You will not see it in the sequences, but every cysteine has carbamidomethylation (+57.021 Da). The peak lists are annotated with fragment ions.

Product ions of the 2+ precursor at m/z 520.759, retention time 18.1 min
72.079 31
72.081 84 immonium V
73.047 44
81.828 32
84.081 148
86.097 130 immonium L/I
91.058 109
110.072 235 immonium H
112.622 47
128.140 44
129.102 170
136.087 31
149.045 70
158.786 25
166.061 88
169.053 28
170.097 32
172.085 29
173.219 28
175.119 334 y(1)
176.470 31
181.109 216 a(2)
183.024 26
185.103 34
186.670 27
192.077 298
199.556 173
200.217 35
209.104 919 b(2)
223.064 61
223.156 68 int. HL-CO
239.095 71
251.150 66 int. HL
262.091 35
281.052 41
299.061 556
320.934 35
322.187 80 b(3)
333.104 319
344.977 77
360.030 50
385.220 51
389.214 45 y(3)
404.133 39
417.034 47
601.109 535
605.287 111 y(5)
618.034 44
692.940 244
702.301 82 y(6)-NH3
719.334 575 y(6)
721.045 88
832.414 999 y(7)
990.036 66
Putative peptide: AHLNSEVDR 99%
Modified residues: none; Calculated mass: 1039.5047 Da; Intensity explained: 50%; Order not shown by the fragments: A1-H2, S5-E6, V7-D8

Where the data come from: Sample from Schistosoma mansoni. Conditions of this sample: material: esophageal fragment; time: adult, 45 days after mouse infection. Protease for the digest: trypsin.